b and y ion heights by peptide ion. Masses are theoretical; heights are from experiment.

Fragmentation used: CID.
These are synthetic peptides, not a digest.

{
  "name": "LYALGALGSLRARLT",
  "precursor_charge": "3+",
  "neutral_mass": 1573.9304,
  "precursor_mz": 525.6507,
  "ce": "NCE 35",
  "msms": [[195.129,1,"y3++"],[233.150,1,"y2+"],[277.155,16,"b2+"],[308.698,1,"y5++"],[348.192,12,"b3+"],[365.240,1,"y6++"],[408.756,1,"y7++"],[437.267,6,"y8++"],[460.288,1,"y4+"],[461.276,8,"b4+"],[493.809,3,"y9++"],[518.297,1,"b5+"],[529.327,1,"y10++"],[557.838,44,"y11++"],[558.332,29,"b11++"],[589.334,1,"b6+"],[614.380,23,"y12++"],[616.389,1,"y5+"],[649.899,100,"y13++"],[671.901,2,"b13++"],[702.419,1,"b7+"],[728.443,3,"b14++"],[731.430,12,"y14++"],[759.440,1,"b8+"],[816.505,1,"y7+"],[846.472,1,"b9+"],[959.556,1,"b10+"]]
}

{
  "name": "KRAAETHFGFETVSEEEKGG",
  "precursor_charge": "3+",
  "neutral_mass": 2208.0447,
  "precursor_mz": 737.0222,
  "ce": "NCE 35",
  "msms": [[214.142,1,"b4++"],[260.124,2,"y5++"],[261.156,5,"y3+"],[285.203,3,"b2+"],[329.188,3,"b6++"],[356.240,2,"b3+"],[368.161,6,"y7++"],[390.198,7,"y4+"],[397.717,22,"b7++"],[417.696,5,"y8++"],[427.278,5,"b4+"],[468.219,8,"y9++"],[471.251,26,"b8++"],[499.762,13,"b9++"],[519.241,9,"y5+"],[556.320,18,"b5+"],[573.296,30,"b10++"],[606.275,11,"y11++"],[634.786,9,"y12++"],[637.817,27,"b11++"],[648.284,15,"y6+"],[657.368,27,"b6+"],[688.341,43,"b12++"],[708.320,6,"y13++"],[776.849,4,"y14++"],[781.392,15,"b14++"],[794.427,14,"b7+"],[827.373,22,"y15++"],[834.384,23,"y8+"],[845.913,17,"b15++"],[891.894,3,"y16++"],[927.413,5,"y17++"],[935.432,23,"y9+"],[941.495,9,"b8+"],[962.932,7,"y18++"],[974.955,100,"b17++"],[998.517,6,"b9+"],[1039.003,4,"b18++"],[1040.982,18,"y19++"],[1064.474,10,"y10+"],[1067.514,3,"b19++"],[1145.585,6,"b10+"],[1211.543,4,"y11+"],[1268.564,10,"y12+"],[1274.628,2,"b11+"],[1375.675,1,"b12+"],[1415.633,5,"y13+"],[1474.744,1,"b13+"],[1690.818,1,"b15+"],[1819.861,1,"b16+"]]
}

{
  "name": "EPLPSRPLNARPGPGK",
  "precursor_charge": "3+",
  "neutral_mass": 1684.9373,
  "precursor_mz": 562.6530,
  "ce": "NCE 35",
  "msms": [[204.134,1,"y2+"],[227.103,1,"b2+"],[228.134,1,"y5++"],[301.187,2,"y3+"],[306.185,1,"y6++"],[340.187,2,"b3+"],[341.703,1,"y7++"],[358.208,1,"y4+"],[389.216,2,"b7++"],[398.725,32,"y8++"],[437.239,3,"b4+"],[455.261,11,"y5+"],[455.267,11,"y9++"],[502.780,1,"b9++"],[503.793,4,"y10++"],[524.271,1,"b5+"],[538.298,1,"b10++"],[581.844,5,"y11++"],[611.362,1,"y6+"],[616.349,4,"b11++"],[625.360,13,"y12++"],[664.875,19,"b12++"],[673.886,100,"y13++"],[680.373,1,"b6+"],[682.399,3,"y7+"],[693.386,1,"b13++"],[730.428,14,"y14++"],[741.912,2,"b14++"],[770.423,32,"b15++"],[777.425,2,"b7+"],[778.955,3,"y15++"],[796.442,18,"y8+"],[890.509,1,"b8+"],[909.526,1,"y9+"],[1006.579,1,"y10+"]]
}

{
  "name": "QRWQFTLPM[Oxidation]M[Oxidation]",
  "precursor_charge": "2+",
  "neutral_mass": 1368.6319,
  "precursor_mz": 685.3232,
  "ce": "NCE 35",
  "msms": [[285.167,2,"b2+"],[313.089,4,"y2+"],[410.141,100,"y3+"],[424.214,1,"b6++"],[471.246,2,"b3+"],[480.756,1,"b7++"],[523.225,15,"y4+"],[529.283,1,"b8++"],[599.305,7,"b4+"],[602.800,4,"b9++"],[621.294,2,"y9++"],[624.273,5,"y5+"],[746.373,10,"b5+"],[771.342,5,"y6+"],[847.421,12,"b6+"],[899.400,1,"y7+"],[960.505,96,"b7+"],[1057.558,1,"b8+"],[1085.479,3,"y8+"],[1204.593,2,"b9+"]]
}

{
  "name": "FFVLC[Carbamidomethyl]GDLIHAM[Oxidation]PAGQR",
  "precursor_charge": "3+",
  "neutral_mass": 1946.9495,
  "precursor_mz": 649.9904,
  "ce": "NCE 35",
  "msms": [[216.122,1,"y4++"],[264.648,1,"y5++"],[295.144,31,"b2+"],[303.178,1,"y2+"],[338.166,1,"y6++"],[360.199,3,"y3+"],[373.684,1,"y7++"],[394.213,26,"b3+"],[431.236,1,"y4+"],[442.214,7,"y8++"],[498.756,5,"y9++"],[507.297,13,"b4+"],[528.289,7,"y5+"],[555.298,8,"y10++"],[601.805,3,"b10++"],[612.811,8,"y11++"],[637.324,3,"b11++"],[641.322,68,"y12++"],[667.327,8,"b5+"],[675.324,2,"y6+"],[710.841,3,"b12++"],[721.337,100,"y13++"],[724.349,2,"b6+"],[746.361,2,"y7+"],[759.368,2,"b13++"],[777.879,100,"y14++"],[794.886,1,"b14++"],[823.397,2,"b15++"],[827.414,87,"y15++"],[839.376,3,"b7+"],[883.420,3,"y8+"],[887.426,1,"b16++"],[900.948,4,"y16++"],[952.460,1,"b8+"],[996.504,1,"y9+"],[1065.544,1,"b9+"],[1109.588,1,"y10+"],[1202.603,1,"b10+"],[1224.615,1,"y11+"],[1273.640,1,"b11+"],[1281.637,1,"y12+"],[1517.728,1,"b13+"]]
}

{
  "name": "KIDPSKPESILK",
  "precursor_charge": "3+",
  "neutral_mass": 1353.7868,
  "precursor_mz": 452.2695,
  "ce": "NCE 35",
  "msms": [[147.113,2,"y1+"],[179.110,1,"b3++"],[187.144,1,"y3++"],[242.186,1,"b2+"],[260.197,1,"y2+"],[271.153,1,"b5++"],[295.181,1,"y5++"],[335.200,1,"b6++"],[343.708,21,"y6++"],[357.213,19,"b3+"],[373.281,1,"y3+"],[383.727,1,"b7++"],[407.755,2,"y7++"],[451.271,1,"y8++"],[454.266,1,"b4+"],[460.313,2,"y4+"],[491.764,1,"b9++"],[499.798,100,"y9++"],[541.298,4,"b5+"],[548.306,4,"b10++"],[557.311,15,"y10++"],[589.356,1,"y5+"],[604.848,3,"b11++"],[613.853,21,"y11++"],[669.393,4,"b6+"],[686.408,17,"y6+"],[766.446,1,"b7+"],[814.503,1,"y7+"],[895.488,1,"b8+"],[901.535,1,"y8+"],[982.520,1,"b9+"],[998.588,1,"y9+"],[1095.604,1,"b10+"],[1113.615,1,"y10+"]]
}

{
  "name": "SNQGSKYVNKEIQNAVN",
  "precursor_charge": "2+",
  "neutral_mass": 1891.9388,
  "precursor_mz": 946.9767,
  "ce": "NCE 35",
  "msms": [[330.141,1,"b3+"],[387.162,2,"b4+"],[417.209,1,"y4+"],[474.194,3,"b5+"],[515.270,1,"y9++"],[545.268,4,"y5+"],[602.289,4,"b6+"],[618.304,2,"b11++"],[646.336,3,"y11++"],[658.352,4,"y6+"],[674.846,5,"b12++"],[738.876,6,"b13++"],[765.353,22,"b7+"],[782.410,11,"y14++"],[787.394,6,"y7+"],[795.897,20,"b14++"],[831.416,33,"b15++"],[846.439,8,"y15++"],[864.421,31,"b8+"],[880.950,100,"b16++"],[903.461,19,"y16++"],[915.489,14,"y8+"],[978.464,12,"b9+"],[1029.532,11,"y9+"],[1106.559,13,"b10+"],[1128.601,5,"y10+"],[1235.601,8,"b11+"],[1291.664,7,"y11+"],[1348.686,19,"b12+"],[1419.759,3,"y12+"],[1476.744,6,"b13+"]]
}

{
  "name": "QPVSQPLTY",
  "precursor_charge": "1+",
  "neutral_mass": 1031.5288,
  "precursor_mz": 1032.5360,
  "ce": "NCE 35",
  "msms": [[325.187,2,"b3+"],[396.213,1,"y3+"],[412.219,5,"b4+"],[493.266,100,"y4+"],[540.278,32,"b5+"],[621.324,6,"y5+"],[637.330,3,"b6+"],[708.356,7,"y6+"],[750.414,8,"b7+"],[807.425,3,"y7+"],[851.462,21,"b8+"],[904.477,4,"y8+"]]
}

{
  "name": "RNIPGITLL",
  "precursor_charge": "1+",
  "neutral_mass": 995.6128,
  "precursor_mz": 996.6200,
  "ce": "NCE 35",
  "msms": [[346.234,1,"y3+"],[384.235,19,"b3+"],[459.318,1,"y4+"],[538.310,10,"b5+"],[613.392,64,"y6+"],[651.394,10,"b6+"],[726.476,16,"y7+"],[752.441,39,"b7+"],[840.519,6,"y8+"],[865.525,100,"b8+"]]
}

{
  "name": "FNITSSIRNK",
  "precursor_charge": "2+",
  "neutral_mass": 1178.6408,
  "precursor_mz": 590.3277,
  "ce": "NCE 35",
  "msms": [[261.156,6,"y2+"],[262.119,65,"b2+"],[309.190,1,"y5++"],[352.706,3,"y6++"],[375.203,17,"b3+"],[403.230,7,"y7++"],[417.257,13,"y3+"],[459.772,41,"y8++"],[460.253,41,"b8++"],[476.250,15,"b4+"],[516.793,32,"y9++"],[517.275,32,"b9++"],[530.341,14,"y4+"],[563.282,19,"b5+"],[617.373,36,"y5+"],[650.314,4,"b6+"],[704.405,60,"y6+"],[763.398,4,"b7+"],[805.453,100,"y7+"],[918.537,23,"y8+"],[919.500,20,"b8+"],[1032.580,9,"y9+"],[1033.542,18,"b9+"]]
}

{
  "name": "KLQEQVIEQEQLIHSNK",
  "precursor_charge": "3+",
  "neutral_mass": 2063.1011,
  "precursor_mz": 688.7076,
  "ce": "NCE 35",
  "msms": [[242.186,3,"b2+"],[243.127,2,"y4++"],[250.147,1,"b4++"],[261.156,4,"y2+"],[299.669,1,"y5++"],[314.177,1,"b5++"],[348.188,19,"y3+"],[356.211,1,"y6++"],[363.711,1,"b6++"],[370.245,4,"b3+"],[420.240,4,"y7++"],[420.253,4,"b7++"],[484.762,3,"y8++"],[484.774,3,"b8++"],[485.247,35,"y4+"],[499.287,6,"b4+"],[548.791,5,"y9++"],[548.803,5,"b9++"],[598.331,30,"y5+"],[613.312,17,"y10++"],[613.325,17,"b10++"],[627.346,9,"b5+"],[669.854,8,"y11++"],[677.354,28,"b11++"],[711.415,23,"y6+"],[719.388,5,"y12++"],[726.414,33,"b6+"],[733.896,15,"b12++"],[783.418,10,"y13++"],[790.438,3,"b13++"],[839.473,52,"y7+"],[839.499,52,"b7+"],[847.939,17,"y14++"],[858.968,31,"b14++"],[902.484,14,"b15++"],[911.968,31,"y15++"],[959.505,23,"b16++"],[968.510,100,"y16++"],[968.516,100,"y8+"],[968.541,100,"b8+"],[1096.575,14,"y9+"],[1096.600,14,"b9+"],[1225.617,14,"y10+"],[1225.642,14,"b10+"],[1338.701,4,"y11+"],[1353.701,3,"b11+"],[1437.770,1,"y12+"],[1466.785,2,"b12+"],[1565.828,1,"y13+"],[1579.869,3,"b13+"],[1694.871,1,"y14+"]]
}

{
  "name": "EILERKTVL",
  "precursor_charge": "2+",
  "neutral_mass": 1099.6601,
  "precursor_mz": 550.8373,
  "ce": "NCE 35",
  "msms": [[231.170,13,"y2+"],[243.134,34,"b2+"],[308.711,6,"y5++"],[321.184,1,"b5++"],[332.218,3,"y3+"],[356.218,6,"b3+"],[373.232,6,"y6++"],[385.232,3,"b6++"],[429.774,74,"y7++"],[435.756,20,"b7++"],[460.313,8,"y4+"],[485.261,100,"b4+"],[485.290,100,"b8++"],[486.316,61,"y8++"],[616.414,49,"y5+"],[641.362,9,"b5+"],[745.457,35,"y6+"],[769.457,44,"b6+"],[858.541,62,"y7+"],[870.504,15,"b7+"],[969.573,3,"b8+"],[971.625,1,"y8+"]]
}